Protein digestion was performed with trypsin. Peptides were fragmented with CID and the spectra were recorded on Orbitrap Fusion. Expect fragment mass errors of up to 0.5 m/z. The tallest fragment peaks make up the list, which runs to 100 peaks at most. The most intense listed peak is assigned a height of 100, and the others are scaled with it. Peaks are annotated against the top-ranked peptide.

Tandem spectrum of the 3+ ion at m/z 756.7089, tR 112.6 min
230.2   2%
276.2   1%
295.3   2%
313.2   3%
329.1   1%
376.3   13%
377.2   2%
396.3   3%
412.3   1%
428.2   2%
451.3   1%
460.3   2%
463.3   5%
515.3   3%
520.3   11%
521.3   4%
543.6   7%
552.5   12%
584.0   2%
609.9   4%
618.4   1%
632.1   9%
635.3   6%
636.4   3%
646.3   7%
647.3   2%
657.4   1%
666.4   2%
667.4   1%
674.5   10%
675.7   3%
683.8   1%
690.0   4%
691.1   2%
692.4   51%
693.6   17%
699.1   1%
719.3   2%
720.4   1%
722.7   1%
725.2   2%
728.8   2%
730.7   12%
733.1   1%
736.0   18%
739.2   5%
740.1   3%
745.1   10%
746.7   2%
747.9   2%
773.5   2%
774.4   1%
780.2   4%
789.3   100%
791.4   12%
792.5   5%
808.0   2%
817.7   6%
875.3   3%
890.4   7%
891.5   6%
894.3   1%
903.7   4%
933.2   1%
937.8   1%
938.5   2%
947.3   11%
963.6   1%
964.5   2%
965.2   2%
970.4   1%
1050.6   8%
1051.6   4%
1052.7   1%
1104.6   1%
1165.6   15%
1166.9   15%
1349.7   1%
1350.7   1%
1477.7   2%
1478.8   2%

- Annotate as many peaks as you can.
  y1 376.3, y2 463.3, y3 520.3, y4 635.3, y5 692.4, y6 791.4, y6(2+) 396.3, y9(2+) 552.5, y10(2+) 609.9, y11(2+) 690.0, b3 515.3, b4 646.3, b6 890.4, b7 1050.6, b8 1165.6, b9(2+) 632.1, b11(2+) 739.2, b12(2+) 789.3, b16(2+) 947.3, y6-18 773.5, b10-18(2+) 666.4, b11-18(2+) or b11-17(2+) 730.7, y1 isotope 377.2, y3 isotope 521.3, y4 isotope 636.4, b4 isotope 647.3, y6-18 isotope 774.4, y6 isotope 792.5, b7 isotope 1051.6

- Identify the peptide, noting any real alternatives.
  (+229.16)-VGEMLMC(+57.02)DPSQVGDGSK(+229.16)
Conf.: 0.99

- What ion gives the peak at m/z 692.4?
  You are looking at y5 at m/z 692.4, which corresponds to the last 5 residues (GDGSK), charge 1+.

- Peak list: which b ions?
  b3, b4, b6, b7, b8, b9, b11, b12 and b16.

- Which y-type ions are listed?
  y1, y2, y3, y4, y5, y6, y9, y10 and y11.

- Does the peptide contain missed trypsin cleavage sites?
  Missed sites: 0.